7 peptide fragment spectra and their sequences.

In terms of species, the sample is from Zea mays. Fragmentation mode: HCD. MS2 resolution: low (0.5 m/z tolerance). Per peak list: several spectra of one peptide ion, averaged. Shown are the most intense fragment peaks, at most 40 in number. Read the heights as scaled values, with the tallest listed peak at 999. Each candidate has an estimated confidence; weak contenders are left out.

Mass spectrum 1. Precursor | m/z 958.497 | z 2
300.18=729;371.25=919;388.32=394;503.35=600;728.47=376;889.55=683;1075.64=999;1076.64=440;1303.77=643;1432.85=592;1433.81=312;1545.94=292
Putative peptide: IDAALEDLSVESAVDLQK, 99%
Matched intensity: 100%
Order not shown by the fragments: I1-A3, S9-V10, E11-V14, L16-K18
What each peak is: [(388.32, "y3"), (503.35, "y4"), (889.55, "y8"), (1075.64, "y10"), (1303.77, "y12"), (1432.85, "y13"), (1545.94, "y14"), (300.18, "b3"), (371.25, "b4"), (728.47, "b7"), (1076.64, "y10+i"), (1433.81, "y13+i")]

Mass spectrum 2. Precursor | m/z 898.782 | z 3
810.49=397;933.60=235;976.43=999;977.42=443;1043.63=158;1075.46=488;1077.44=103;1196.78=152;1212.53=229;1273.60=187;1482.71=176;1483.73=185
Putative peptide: ILSGTHDGMTTGTPIHVFVPNTDQR, 90%
Matched intensity: 92%
Order not shown by the fragments: I1-H6, D7-I15, V19-D23, Q24-R25
What each peak is: [(976.43, "y8"), (1075.46, "y9"), (1212.53, "y10"), (1043.63, "y19²⁺"), (1482.71, "b15"), (810.49, "b16²⁺"), (933.60, "b18²⁺"), (1196.78, "b23²⁺"), (977.42, "y8+i"), (1483.73, "b15+i")]

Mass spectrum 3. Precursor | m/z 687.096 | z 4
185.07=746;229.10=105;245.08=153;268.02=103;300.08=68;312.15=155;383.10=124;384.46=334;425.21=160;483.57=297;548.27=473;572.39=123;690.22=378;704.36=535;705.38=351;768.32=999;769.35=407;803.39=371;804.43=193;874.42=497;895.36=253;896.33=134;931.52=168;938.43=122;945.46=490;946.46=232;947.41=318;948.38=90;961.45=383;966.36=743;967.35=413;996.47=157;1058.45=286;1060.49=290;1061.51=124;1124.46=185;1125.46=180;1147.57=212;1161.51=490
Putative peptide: GITEHAQSAALAADEGVEGAVPVM(+15.99)LHR, 90%
Matched intensity: 46%
Order not shown by the fragments: G1-S8, L11-V17, E18-G19, A20-V21, P22-V23, H26-R27
What each peak is: [(312.15, "y2"), (425.21, "y3"), (572.39, "y4"), (768.32, "y6"), (938.43, "y8"), (1124.46, "y10"), (961.45, "y19²⁺"), (895.36, "b9"), (966.36, "b10"), (483.57, "b10²⁺"), (1161.51, "b24²⁺"), (383.10, "b4-H2O"), (996.47, "y20-NH3²⁺ or y20-H2O²⁺"), (1060.49, "y21-NH3²⁺ or y21-H2O²⁺"), (769.35, "y6+i"), (896.33, "b9+i"), (967.35, "b10+i")]

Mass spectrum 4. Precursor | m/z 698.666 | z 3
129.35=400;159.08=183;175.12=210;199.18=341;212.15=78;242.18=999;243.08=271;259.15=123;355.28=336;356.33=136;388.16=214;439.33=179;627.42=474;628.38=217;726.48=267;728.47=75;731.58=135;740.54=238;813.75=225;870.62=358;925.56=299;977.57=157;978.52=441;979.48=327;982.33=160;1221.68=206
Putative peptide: IQLIEEM(+15.99)GWN(+0.98)HVSTYEK, 95%
Matched intensity: 67%
Order not shown by the fragments: I1-Q2, E5-M7, G8-W9, N10-V12, S13-T14, Y15-K17
What each peak is: [(439.33, "y3"), (627.42, "y5"), (978.52, "y8"), (1221.68, "y10"), (813.75, "y13²⁺"), (870.62, "y14²⁺"), (242.18, "b2"), (355.28, "b3"), (259.15, "y2-NH3"), (740.54, "y12-H2O²⁺"), (726.48, "y6 or b6"), (982.33, "y16-H2O²⁺ or y16-NH3²⁺"), (159.08, "imm W"), (628.38, "y5+i"), (979.48, "y8+i")]

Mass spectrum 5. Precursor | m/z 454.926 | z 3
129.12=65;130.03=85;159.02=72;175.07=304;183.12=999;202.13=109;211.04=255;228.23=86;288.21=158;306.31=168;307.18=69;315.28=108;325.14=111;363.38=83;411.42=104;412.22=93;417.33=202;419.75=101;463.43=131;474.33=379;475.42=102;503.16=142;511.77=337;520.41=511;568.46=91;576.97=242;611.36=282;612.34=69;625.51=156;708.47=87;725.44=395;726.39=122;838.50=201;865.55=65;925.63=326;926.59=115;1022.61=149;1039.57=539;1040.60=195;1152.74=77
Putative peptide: IPINSLNHWLR, 99%
Matched intensity: 78%
Order not shown by the fragments: none
What each peak is: [(175.07, "y1"), (288.21, "y2"), (474.33, "y3"), (611.36, "y4"), (725.44, "y5"), (363.38, "y5²⁺"), (838.50, "y6"), (419.75, "y6²⁺"), (925.63, "y7"), (463.43, "y7²⁺"), (1039.57, "y8"), (520.41, "y8²⁺"), (1152.74, "y9"), (576.97, "y9²⁺"), (625.51, "y10²⁺"), (417.33, "y10³⁺"), (211.04, "b2"), (183.12, "a2"), (306.31, "y4²⁺ or b3-H2O"), (159.02, "imm W"), (475.42, "y3+i"), (612.34, "y4+i"), (726.39, "y5+i"), (926.59, "y7+i"), (1040.60, "y8+i")]

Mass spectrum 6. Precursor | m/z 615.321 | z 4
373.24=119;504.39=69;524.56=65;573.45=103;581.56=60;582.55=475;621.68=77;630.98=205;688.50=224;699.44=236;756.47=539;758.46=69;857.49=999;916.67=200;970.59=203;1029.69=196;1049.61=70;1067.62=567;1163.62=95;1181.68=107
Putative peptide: HKLDVLGTDDSPIPITGYYTPR, 90%
Matched intensity: 78%
Order not shown by the fragments: H1-S11, P12-I13, T20-R22
What each peak is: [(373.24, "y3"), (699.44, "y5"), (756.47, "y6"), (857.49, "y7"), (970.59, "y8"), (1067.62, "y9"), (1181.68, "b11"), (1049.61, "y9-H2O"), (688.50, "b6-H2O"), (582.55, "b11-H2O²⁺"), (1163.62, "b11-H2O or y10-NH3")]

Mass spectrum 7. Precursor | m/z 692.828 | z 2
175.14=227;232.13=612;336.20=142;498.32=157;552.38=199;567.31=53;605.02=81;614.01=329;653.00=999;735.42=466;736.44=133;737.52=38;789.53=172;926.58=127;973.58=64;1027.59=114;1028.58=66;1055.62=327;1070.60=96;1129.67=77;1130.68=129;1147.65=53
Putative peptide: GAAPVRPAS(+79.97)HEGR, 99%
Matched intensity: 52%
Order not shown by the fragments: G1-R6, P7-S9, H10-E11
What each peak is: [(175.14, "y1"), (232.13, "y2"), (498.32, "y4"), (552.38, "b6"), (567.31, "y5-H3PO4"), (735.42, "y7-H3PO4"), (1070.60, "y9-H2O"), (789.53, "b9-H3PO4"), (926.58, "b10-H3PO4"), (1055.62, "b11-H3PO4")]